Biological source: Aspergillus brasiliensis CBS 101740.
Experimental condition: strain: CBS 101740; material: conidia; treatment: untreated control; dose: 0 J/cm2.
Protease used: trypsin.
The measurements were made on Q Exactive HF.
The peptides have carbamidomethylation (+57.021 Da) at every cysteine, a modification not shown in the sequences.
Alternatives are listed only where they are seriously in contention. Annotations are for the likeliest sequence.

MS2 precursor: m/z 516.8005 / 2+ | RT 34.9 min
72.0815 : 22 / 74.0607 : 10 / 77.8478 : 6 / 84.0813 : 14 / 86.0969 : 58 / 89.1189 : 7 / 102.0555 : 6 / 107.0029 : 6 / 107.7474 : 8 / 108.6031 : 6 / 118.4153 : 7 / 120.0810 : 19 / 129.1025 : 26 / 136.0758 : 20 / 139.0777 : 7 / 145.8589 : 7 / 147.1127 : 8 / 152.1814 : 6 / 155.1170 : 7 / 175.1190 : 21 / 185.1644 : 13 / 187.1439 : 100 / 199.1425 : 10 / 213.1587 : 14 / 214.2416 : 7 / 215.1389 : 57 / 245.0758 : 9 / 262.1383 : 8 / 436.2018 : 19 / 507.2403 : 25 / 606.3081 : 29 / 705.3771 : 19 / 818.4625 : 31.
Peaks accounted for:
147.1127 y1+ +K
262.1383 y2+ +D
436.2018 y4+ +SS
507.2403 y5+ +A
606.3081 y6+ +V
705.3771 y7+ +V
818.4625 y8+ +L
215.1389 b2+ +TL
129.1025 y1-H2O+
74.0607 a1+
187.1439 a2+
185.1644 int. LV-CO
199.1425 int. VV
213.1587 int. LV
72.0815 immonium V
84.0813 immonium K-NH3
86.0969 immonium L/I
Proposed peptide: TLLVVASSDK
Confidence: very strong, 99%
Elemental formula: C45H81N11O16
Monoisotopic mass: 1031.5863 Da
Error: +0.2 ppm
Matched intensity: 76%
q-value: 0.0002
Protein: ATP synthase subunit gamma (ASPBRDRAFT_52976, A0A1L9UTK2)
Organism: Aspergillus brasiliensis
Neutral mass: 1031.586 Da